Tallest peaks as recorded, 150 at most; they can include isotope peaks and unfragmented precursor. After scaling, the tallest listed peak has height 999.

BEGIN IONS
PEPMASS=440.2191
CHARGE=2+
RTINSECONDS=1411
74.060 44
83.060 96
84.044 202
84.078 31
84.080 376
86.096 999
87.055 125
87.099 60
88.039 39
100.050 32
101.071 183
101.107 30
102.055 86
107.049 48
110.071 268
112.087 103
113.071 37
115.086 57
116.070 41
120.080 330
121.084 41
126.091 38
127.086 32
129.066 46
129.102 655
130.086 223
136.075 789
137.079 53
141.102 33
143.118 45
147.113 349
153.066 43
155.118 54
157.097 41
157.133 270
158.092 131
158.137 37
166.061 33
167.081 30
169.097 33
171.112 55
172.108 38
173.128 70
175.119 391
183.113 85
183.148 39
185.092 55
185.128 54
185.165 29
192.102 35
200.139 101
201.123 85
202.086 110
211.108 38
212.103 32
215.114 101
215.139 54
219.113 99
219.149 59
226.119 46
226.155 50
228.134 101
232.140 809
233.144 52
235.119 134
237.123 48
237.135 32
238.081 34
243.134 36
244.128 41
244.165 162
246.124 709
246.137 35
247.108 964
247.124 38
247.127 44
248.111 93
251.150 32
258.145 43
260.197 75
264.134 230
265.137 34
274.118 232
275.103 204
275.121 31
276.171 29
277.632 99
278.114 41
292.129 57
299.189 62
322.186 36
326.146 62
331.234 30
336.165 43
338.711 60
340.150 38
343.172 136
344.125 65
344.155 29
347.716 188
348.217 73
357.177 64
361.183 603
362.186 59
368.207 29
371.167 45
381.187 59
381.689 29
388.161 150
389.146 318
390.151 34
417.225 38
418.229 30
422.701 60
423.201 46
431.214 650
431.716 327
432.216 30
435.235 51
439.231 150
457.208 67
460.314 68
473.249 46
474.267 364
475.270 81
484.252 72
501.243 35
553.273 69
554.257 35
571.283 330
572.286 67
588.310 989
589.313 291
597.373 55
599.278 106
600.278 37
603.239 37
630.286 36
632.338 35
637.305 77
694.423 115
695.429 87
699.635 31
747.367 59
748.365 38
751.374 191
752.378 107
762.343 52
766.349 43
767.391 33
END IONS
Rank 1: QYNLEGR (confidence 99%)
Molecular formula: C37H58N12O13
Calculated mass: 878.4246 Da
Intensity explained: 52%
Neutral mass: 878.424 Da
Peaks accounted for: 84.044 is immonium E-H2O, 86.096 is immonium L/I, 87.055 is immonium N, 87.099 is immonium L/I iso1, 101.071 is a1, 102.055 is immonium E, 112.087 is immonium R-NH3, 136.075 is immonium Y, 137.079 is immonium Y iso1, 158.092 is y1-NH3, 175.119 is y1, 200.139 is internal NL-CO, 215.114 is y2-NH3, 215.139 is internal LE-CO, 228.134 is internal NL, 232.140 is y2, 233.144 is y2 iso1, 243.134 is internal LE, 264.134 is a2, 265.137 is a2 iso1, 274.118 is b2-H2O, 275.103 is b2-NH3, 275.121 is b2-H2O iso1, 278.114 is internal YN, 292.129 is b2, 343.172 is y3-H2O, 344.155 is y3-NH3, 357.177 is internal NLE, 361.183 is y3, 362.186 is y3 iso1, 388.161 is b3-H2O, 389.146 is b3-NH3, 390.151 is b3-NH3 iso1, 431.214 is parent-H2O^2, 431.716 is parent-H2O^2 iso1, 432.216 is parent-H2O^2 iso2, 474.267 is y4, 475.270 is y4 iso1, 501.243 is b4-H2O, 571.283 is y5-NH3, 572.286 is y5-NH3 iso1, 588.310 is y5, 589.313 is y5 iso1, 630.286 is b5-H2O, 751.374 is y6, 752.378 is y6 iso1

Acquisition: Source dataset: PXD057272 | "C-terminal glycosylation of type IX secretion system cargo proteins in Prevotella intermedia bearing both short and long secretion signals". organism=Prevotella intermedia ATCC 25611 = DSM 20706. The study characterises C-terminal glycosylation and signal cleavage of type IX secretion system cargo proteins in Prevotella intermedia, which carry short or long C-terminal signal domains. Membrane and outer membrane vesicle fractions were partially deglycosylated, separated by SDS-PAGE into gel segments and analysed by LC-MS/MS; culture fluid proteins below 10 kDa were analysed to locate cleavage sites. Conditions of this sample: strain: ATCC 25611; medium: brain-heart infusion and tryptic soy broth with hemin, vitamin K and cysteine; time: 24 h growth. Proteolytic enzyme: trypsin. Instrument: Orbitrap Fusion Lumos.